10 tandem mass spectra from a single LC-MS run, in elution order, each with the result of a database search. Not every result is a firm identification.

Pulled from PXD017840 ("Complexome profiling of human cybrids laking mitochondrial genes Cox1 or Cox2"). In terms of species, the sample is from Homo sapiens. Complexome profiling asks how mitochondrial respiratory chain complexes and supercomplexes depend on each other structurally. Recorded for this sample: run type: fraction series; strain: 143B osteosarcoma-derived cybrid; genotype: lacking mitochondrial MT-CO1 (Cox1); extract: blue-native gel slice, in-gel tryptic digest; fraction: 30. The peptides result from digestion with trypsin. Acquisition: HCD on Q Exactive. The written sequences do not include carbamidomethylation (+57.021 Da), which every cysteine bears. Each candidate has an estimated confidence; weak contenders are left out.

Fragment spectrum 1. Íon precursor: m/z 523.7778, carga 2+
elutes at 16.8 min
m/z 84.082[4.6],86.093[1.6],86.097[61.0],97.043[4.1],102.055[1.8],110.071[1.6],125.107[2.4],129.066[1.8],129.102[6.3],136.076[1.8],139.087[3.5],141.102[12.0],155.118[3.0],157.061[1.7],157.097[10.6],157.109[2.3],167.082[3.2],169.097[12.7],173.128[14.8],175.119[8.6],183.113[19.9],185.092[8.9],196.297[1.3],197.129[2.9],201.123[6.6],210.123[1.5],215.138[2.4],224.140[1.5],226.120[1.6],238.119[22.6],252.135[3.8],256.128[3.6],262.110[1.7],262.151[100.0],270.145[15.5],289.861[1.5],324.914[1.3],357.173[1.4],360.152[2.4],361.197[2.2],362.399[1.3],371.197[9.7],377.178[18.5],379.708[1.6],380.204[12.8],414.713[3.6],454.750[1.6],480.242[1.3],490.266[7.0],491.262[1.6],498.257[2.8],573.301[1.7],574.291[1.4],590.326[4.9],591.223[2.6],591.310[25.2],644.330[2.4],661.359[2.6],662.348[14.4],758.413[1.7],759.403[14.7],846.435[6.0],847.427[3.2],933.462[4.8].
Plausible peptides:
1. TVNRQWSR - more likely than not
Precursor neutral mass: 1045.541 Da
Assignments: 157.109 = y1-18; 173.128 = a2; 175.119 = y1; 183.113 = b2-18; 201.123 = b2; 262.151 = y2; 414.713 = y6-18^2+; 846.435 = y6

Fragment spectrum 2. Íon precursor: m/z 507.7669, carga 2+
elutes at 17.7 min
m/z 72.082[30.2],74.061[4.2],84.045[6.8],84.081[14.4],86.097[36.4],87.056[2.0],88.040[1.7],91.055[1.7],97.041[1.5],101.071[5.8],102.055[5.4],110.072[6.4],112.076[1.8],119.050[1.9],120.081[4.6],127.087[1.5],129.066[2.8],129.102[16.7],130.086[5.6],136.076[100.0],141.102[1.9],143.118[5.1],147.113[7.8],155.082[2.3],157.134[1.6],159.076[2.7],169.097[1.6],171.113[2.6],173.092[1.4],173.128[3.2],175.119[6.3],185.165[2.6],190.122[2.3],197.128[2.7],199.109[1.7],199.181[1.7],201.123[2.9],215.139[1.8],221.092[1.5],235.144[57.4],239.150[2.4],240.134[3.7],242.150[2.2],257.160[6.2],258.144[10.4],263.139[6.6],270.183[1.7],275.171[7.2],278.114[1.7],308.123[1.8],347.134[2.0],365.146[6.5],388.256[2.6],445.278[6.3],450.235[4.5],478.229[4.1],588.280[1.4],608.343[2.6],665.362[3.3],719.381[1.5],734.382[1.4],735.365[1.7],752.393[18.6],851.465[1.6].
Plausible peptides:
1. YVSGYGLQK - almost certain
Bond coverage: 8 of 8; Organism: Homo sapiens; Precursor neutral mass: 1013.519 Da; Stretches of unproven order: none
Assignments: 72.082 = imm V; 84.045 = imm Q-17; 84.081 = imm K-17; 86.097 = imm L/I; 101.071 = imm Q; 129.102 = y1-18; 130.086 = y1-17; 136.076 = imm Y; 143.118 = internal-GL-28; 147.113 = y1; 171.113 = internal-GL; 221.092 = internal-GY; 235.144 = a2; 242.150 = internal-LQ; 257.160 = y2-18; 258.144 = y2-17; 263.139 = b2; 275.171 = y2; 278.114 = internal-GYG; 308.123 = internal-SGY; 365.146 = internal-SGYG; 388.256 = y3; 445.278 = y4; 608.343 = y5; 665.362 = y6; 734.382 = y7-18; 735.365 = y7-17; 752.393 = y7; 851.465 = y8

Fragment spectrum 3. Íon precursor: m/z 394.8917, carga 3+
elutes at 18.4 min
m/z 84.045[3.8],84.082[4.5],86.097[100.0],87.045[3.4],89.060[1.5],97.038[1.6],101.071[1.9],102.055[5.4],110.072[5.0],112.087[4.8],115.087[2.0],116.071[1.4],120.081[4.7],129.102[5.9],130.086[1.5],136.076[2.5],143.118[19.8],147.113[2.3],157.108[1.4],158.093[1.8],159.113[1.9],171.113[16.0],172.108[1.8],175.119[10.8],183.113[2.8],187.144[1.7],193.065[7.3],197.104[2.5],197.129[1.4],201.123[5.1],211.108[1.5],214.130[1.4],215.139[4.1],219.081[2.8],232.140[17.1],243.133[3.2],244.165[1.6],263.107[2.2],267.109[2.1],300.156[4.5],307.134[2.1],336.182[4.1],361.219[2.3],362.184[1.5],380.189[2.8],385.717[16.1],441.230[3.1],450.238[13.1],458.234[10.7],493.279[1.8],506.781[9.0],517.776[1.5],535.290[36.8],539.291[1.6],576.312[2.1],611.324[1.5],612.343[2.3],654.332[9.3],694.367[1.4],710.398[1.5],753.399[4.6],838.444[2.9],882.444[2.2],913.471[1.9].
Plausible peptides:
1. LGLEVGRPEGR - almost certain
Bond coverage: 8 of 10; Organism: Homo sapiens; Precursor neutral mass: 1181.653 Da; Stretches of unproven order: G6-R7, P8-E9
Assignments: 84.045 = imm E-18; 86.097 = imm L/I; 102.055 = imm E; 112.087 = imm R-17; 143.118 = a2; 157.108 = y1-18; 158.093 = y1-17; 171.113 = b2; 175.119 = y1; 214.130 = y2-18; 215.139 = internal-LE-28; 232.140 = y2; 243.133 = internal-LE; 300.156 = internal-GLE; 336.182 = y6^2+; 385.717 = y7^2+; 441.230 = y8-18^2+; 450.238 = y8^2+; 458.234 = y4; 506.781 = y9^2+; 535.290 = y10^2+; 654.332 = y6-17; 753.399 = y7-17; 882.444 = y8-17

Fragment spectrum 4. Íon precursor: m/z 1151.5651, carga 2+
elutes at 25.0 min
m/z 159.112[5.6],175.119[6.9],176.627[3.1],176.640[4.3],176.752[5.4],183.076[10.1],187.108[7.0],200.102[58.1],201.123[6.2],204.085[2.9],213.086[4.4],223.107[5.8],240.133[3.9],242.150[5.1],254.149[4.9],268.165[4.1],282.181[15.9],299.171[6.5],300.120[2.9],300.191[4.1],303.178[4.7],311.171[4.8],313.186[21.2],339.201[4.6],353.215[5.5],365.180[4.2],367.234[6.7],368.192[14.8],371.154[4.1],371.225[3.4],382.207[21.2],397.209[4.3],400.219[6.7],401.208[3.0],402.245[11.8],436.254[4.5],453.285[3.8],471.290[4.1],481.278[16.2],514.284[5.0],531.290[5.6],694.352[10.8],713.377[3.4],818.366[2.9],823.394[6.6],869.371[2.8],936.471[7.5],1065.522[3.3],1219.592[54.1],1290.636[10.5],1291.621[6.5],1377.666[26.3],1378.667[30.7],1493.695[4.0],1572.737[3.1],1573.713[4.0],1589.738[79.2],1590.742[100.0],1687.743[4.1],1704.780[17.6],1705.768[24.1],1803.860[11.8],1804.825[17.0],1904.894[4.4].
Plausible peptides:
1. AQLSVVDPDSAPGEIEYEVQR - almost certain
Bond coverage: 17 of 20; Organism: Homo sapiens; Precursor neutral mass: 2301.116 Da; Stretches of unproven order: A1-Q2, P8-D9, P12-G13
Assignments: 159.112 = internal-SV-28; 175.119 = y1; 183.076 = b2-17; 187.108 = internal-SV; 200.102 = b2; 201.123 = internal-LS; 213.086 = internal-DP; 242.150 = internal-QL; 282.181 = internal-LSV-18; 300.120 = internal-PDS; 300.191 = internal-LSV; 303.178 = y2; 313.186 = b3; 371.154 = internal-PDSA; 382.207 = b4-18; 397.209 = internal-PGEI; 400.219 = b4; 402.245 = y3; 481.278 = b5-18; 531.290 = y4; 694.352 = y5; 713.377 = b7; 823.394 = y6; 936.471 = y7; 1065.522 = y8; 1219.592 = y10; 1290.636 = y11; 1377.666 = y12; 1378.667 = y12 iso1; 1572.737 = y14-17; 1589.738 = y14; 1590.742 = b16-18; 1687.743 = y15-17; 1704.780 = y15; 1803.860 = y16

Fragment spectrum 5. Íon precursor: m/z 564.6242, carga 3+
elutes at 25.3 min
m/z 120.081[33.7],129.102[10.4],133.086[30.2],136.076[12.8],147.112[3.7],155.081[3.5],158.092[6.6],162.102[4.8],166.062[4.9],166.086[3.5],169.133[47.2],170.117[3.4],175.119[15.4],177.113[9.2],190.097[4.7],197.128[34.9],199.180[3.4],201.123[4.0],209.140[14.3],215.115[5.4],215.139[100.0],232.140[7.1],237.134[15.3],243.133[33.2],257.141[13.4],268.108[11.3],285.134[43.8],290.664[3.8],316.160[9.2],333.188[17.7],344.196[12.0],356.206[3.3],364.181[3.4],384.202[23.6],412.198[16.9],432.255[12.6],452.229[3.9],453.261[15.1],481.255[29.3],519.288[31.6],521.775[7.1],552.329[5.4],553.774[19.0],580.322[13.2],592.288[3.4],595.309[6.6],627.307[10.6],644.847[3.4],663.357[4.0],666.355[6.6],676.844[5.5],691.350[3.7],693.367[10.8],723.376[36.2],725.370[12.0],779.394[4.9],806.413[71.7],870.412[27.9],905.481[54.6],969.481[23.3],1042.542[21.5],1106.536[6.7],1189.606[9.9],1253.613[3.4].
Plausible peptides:
1. IEPVFHVM[+15.9949]GFSVTGR - almost certain
Bond coverage: 13 of 14; Precursor neutral mass: 1690.851 Da; Stretches of unproven order: I1-E2
Assignments: 120.081 = imm F; 158.092 = y1-17; 169.133 = internal-PV-28; 175.119 = y1; 197.128 = internal-PV; 201.123 = internal-VT; 209.140 = internal-HV-28; 215.115 = y2-17; 215.139 = a2; 232.140 = y2; 237.134 = internal-HV; 243.133 = b2; 257.141 = internal-FH-28; 285.134 = internal-FH; 316.160 = y3-17; 333.188 = y3; 344.196 = internal-PVF; 384.202 = internal-VFH; 432.255 = y4; 481.255 = internal-PVFH; 519.288 = y5; 521.775 = y10-64^2+; 553.774 = y10^2+; 580.322 = internal-PVFHV; 595.309 = y11-64^2+; 627.307 = y11^2+; 644.847 = y12-64^2+; 666.355 = y6; 676.844 = y12^2+; 693.367 = y13-64^2+; 723.376 = b6; 725.370 = y13^2+; 806.413 = y8-64; 870.412 = y8; 905.481 = y9-64; 969.481 = b8; 1042.542 = y10-64; 1106.536 = y10; 1189.606 = y11-64; 1253.613 = y11

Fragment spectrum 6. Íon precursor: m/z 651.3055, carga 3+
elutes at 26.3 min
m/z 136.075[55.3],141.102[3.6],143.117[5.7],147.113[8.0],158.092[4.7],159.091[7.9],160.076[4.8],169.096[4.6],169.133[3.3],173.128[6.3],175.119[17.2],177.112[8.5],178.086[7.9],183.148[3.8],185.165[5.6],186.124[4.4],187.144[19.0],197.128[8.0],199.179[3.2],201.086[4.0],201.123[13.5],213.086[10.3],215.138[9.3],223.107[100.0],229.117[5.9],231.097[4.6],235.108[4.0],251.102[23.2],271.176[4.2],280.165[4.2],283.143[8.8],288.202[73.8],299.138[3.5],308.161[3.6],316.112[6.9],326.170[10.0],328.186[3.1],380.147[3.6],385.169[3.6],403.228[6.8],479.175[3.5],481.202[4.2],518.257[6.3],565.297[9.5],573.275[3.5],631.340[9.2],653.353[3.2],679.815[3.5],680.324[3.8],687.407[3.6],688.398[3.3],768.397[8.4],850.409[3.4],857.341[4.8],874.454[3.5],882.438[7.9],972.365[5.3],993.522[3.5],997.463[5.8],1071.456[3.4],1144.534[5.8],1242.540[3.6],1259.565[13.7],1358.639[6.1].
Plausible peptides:
1. SYETLVDFDNHLDDIR - almost certain
Bond coverage: 13 of 15; Organism: Homo sapiens; Precursor neutral mass: 1950.895 Da; Stretches of unproven order: S1-Y2, T4-L5
Assignments: 136.075 = imm Y; 158.092 = y1-17; 175.119 = y1; 187.144 = internal-TL-28; 197.128 = internal-TL-18; 201.123 = internal-LD-28; 213.086 = internal-ET-18; 215.138 = internal-TL; 223.107 = a2; 229.117 = internal-LD; 231.097 = internal-ET; 251.102 = b2; 271.176 = y2-17; 288.202 = y2; 328.186 = internal-LVD; 380.147 = b3; 403.228 = y3; 481.202 = internal-HLDD; 518.257 = y4; 631.340 = y5; 679.815 = y11^2+; 768.397 = y6; 882.438 = y7; 997.463 = y8; 1144.534 = y9; 1242.540 = y10-17; 1259.565 = y10; 1358.639 = y11

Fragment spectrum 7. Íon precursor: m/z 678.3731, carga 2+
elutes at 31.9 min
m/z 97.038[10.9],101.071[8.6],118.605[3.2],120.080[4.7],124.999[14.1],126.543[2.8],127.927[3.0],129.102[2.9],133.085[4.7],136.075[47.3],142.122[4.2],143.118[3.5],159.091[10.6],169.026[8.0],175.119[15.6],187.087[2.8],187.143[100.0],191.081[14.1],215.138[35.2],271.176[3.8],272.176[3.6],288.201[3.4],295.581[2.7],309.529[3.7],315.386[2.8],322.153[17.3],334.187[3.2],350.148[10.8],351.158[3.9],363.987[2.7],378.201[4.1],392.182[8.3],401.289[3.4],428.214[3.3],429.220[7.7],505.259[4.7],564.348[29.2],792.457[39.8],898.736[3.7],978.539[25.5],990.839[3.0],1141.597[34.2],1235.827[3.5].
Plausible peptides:
1. TIYWIDYIIR - almost certain
Bond coverage: 7 of 9; Organism: Homo sapiens; Precursor neutral mass: 1354.732 Da; Stretches of unproven order: T1-I2, I5-D6
Assignments: 136.075 = imm Y; 159.091 = imm W; 175.119 = y1; 187.143 = a2; 215.138 = b2; 271.176 = y2-17; 288.201 = y2; 322.153 = internal-YW-28; 350.148 = internal-YW; 378.201 = b3; 392.182 = internal-IDY; 401.289 = y3; 564.348 = y4; 792.457 = y6; 978.539 = y7; 1141.597 = y8

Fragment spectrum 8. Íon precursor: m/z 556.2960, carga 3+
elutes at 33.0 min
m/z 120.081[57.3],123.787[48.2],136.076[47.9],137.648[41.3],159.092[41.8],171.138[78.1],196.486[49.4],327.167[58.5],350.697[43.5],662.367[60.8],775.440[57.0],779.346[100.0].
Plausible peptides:
1. DRSYAWLLSWLTR - highly likely
Bond coverage: 3 of 12; Organism: Homo sapiens; Precursor neutral mass: 1665.866 Da; Stretches of unproven order: D1-W6, S9-R13
Assignments: 136.076 = imm Y; 159.092 = imm W; 662.367 = y5; 775.440 = y6; 779.346 = b6

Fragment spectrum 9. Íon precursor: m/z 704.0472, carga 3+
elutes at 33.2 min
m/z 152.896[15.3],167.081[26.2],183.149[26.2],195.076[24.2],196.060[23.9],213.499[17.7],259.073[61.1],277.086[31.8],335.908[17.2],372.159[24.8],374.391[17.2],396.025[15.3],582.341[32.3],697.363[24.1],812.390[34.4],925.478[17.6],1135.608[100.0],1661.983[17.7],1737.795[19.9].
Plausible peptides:
1. EM[+15.9949]LGSSLIKPLLDDFLFR - highly likely
Bond coverage: 6 of 17; Organism: Homo sapiens; Precursor neutral mass: 2109.120 Da; Stretches of unproven order: E1-M2, L3-K9, P10-L11, F15-R18
Assignments: 259.073 = b2-18; 277.086 = b2; 372.159 = b3-18; 582.341 = y4; 697.363 = y5; 812.390 = y6; 925.478 = y7; 1135.608 = y9

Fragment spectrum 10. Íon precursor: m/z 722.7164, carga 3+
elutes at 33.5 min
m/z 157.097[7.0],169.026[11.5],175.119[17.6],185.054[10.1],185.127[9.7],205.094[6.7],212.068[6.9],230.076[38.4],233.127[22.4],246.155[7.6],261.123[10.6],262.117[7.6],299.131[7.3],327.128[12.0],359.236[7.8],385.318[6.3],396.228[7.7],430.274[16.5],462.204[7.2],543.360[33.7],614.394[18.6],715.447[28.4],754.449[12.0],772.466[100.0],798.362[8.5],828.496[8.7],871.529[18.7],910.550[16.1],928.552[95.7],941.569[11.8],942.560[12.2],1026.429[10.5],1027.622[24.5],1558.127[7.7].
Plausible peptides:
1. DNPYFGAGFGLVGVGTALALAR - almost certain
Bond coverage: 14 of 21; Organism: Homo sapiens; Precursor neutral mass: 2165.127 Da; Stretches of unproven order: D1-N2, Y4-G10
Assignments: 157.097 = internal-VG; 175.119 = y1; 185.127 = internal-AL; 205.094 = internal-FG; 212.068 = b2-18; 230.076 = b2; 233.127 = internal-PY-28; 246.155 = y2; 261.123 = internal-PY; 262.117 = internal-GFG; 299.131 = a3; 327.128 = b3; 359.236 = y3; 430.274 = y4; 543.360 = y5; 614.394 = y6; 715.447 = y7; 754.449 = y8-18; 772.466 = y8; 871.529 = y9; 910.550 = y10-18; 928.552 = y10; 1026.429 = b10; 1027.622 = y11